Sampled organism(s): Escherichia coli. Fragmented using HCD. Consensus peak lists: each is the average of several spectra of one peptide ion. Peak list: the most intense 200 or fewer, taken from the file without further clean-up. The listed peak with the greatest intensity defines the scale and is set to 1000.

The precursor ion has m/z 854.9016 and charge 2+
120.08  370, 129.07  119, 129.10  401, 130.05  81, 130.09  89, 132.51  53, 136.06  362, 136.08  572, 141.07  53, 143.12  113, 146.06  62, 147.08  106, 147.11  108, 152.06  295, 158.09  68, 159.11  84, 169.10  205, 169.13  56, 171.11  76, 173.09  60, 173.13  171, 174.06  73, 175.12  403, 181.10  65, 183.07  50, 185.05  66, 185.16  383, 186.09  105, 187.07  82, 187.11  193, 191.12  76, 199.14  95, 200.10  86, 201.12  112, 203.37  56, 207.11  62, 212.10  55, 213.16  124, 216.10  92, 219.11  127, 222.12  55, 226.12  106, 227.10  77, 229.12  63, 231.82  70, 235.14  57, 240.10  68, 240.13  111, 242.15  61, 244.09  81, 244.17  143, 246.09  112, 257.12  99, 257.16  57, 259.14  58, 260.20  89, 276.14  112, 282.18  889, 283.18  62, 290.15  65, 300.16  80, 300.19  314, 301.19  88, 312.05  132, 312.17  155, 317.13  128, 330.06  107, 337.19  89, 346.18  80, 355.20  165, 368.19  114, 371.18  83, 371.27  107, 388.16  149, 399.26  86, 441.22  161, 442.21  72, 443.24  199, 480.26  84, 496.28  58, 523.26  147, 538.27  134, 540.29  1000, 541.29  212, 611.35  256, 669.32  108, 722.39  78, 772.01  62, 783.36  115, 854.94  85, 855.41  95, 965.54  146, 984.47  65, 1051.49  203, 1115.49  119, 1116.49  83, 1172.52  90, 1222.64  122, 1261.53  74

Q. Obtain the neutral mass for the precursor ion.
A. Neutral mass: 1707.789 Da; formula: (m/z − 1.00728) × 2.

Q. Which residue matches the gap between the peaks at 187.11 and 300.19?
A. The difference is 113.08, which corresponds to leucine or isoleucine (L/I), residue mass 113.08.

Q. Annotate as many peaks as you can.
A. y1 +R at 175.12; y3 +GN at 346.18; y4 +P at 443.24; y5 +P at 540.29; y6 +E at 669.32; y7 +N at 783.36; y10 +GQM[+15.9949] at 1115.49; b2 +VS at 187.11; b3 +L at 300.19; b4 +V at 399.26; y1-NH3 at 158.09; y5-NH3 at 523.26; y10-CH4SO at 1051.49; b2-H2O at 169.10; b3-H2O at 282.18; a2 at 159.11; a4 at 371.27; Y immonium at 136.08; b3-H2O isotope at 283.18; b3 isotope at 301.19; y5 isotope at 541.29; y10 isotope at 1116.49

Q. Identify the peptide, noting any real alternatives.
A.
1. VSLVY[+31.9898]GQM[+15.9949]NEPPGNR, confident

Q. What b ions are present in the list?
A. b2, b3 and b4.

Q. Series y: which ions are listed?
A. y1, y3, y4, y5, y6, y7 and y10.

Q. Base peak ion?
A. m/z 540.29 is assigned as y5, that is, the last 5 residues (PPGNR), charge 1+.